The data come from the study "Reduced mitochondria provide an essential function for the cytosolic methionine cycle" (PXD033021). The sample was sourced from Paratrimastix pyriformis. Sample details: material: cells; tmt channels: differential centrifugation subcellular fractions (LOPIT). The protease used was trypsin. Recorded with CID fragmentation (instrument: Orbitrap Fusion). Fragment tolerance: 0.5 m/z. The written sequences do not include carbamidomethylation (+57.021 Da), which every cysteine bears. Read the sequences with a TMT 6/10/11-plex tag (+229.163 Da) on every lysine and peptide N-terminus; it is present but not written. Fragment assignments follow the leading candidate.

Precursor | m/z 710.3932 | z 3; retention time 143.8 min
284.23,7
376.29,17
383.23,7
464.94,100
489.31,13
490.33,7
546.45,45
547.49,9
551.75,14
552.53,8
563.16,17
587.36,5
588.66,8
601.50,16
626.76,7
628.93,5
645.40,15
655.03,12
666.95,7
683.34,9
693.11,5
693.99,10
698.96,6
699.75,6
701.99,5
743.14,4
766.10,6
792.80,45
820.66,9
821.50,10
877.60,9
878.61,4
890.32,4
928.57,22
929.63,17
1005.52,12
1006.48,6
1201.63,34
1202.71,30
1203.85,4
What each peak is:
y1 376.29
y3 546.45
y4 645.40
y6 928.57
y6++ 464.94
y8++ 563.16
b5 890.32
b6 1005.52
b7++ 551.75
b8 1201.63
b8++ 601.50
b10++ 743.14
b11++ 792.80
b13++ 877.60
b2 or y2 489.31
y3 iso1 547.49
b6 iso1 1006.48
b8 iso1 1202.71
Call: VCNTWDPVPWVGIK
Est. probability: 0.99
PTMs: only the fixed ones
Mass error: +1.5 ppm
Matched intensity: 72%
Bond coverage: 7 of 13
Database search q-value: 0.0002